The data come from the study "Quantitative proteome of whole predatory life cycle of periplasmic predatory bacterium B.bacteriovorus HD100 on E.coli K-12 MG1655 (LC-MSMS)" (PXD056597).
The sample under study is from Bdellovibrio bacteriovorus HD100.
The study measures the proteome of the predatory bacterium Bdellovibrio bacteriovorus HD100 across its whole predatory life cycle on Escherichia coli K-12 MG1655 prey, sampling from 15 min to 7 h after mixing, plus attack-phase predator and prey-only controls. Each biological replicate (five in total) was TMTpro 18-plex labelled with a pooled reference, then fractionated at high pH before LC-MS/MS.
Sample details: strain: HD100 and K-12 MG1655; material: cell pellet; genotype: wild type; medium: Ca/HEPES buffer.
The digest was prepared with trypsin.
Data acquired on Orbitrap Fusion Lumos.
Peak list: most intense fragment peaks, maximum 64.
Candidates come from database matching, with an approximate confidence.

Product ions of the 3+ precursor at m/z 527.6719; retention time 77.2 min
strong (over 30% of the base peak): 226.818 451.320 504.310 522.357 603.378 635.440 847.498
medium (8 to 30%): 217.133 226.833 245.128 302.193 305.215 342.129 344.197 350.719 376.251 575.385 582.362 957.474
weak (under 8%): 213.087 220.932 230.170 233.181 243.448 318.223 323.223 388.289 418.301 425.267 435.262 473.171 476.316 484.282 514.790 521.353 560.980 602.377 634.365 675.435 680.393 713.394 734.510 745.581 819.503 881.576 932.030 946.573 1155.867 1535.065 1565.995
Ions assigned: 451.32: y1 +K(tmtpro); 522.36: y2 +A; 635.44: y3 +I; 318.22: y3++; 734.51: y4 +V; 881.58: y5 +F; 376.25: b1 +(tmtpro)-A; 504.31: b2 +Q; 603.38: b3 +V; 847.50: b5 +PF; 946.57: b6 +V; 476.32: a2; 575.39: a3; 819.50: a5; 217.13: int PF-CO; 245.13: int PF; 344.20: int VPF; 305.22: whole tag
Candidate: (tmtpro)-AQVPFVIAK(tmtpro), very high
Chemical formula: C63[13C]14H127N13[15N]4O17
Monoisotopic mass: 1579.9947 Da
Precursor mass error: -0.5 ppm
Explained intensity: 66%
Bonds covered: 8 of 8
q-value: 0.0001
Precursor neutral mass: 1579.994 Da
Order not shown by the fragments: none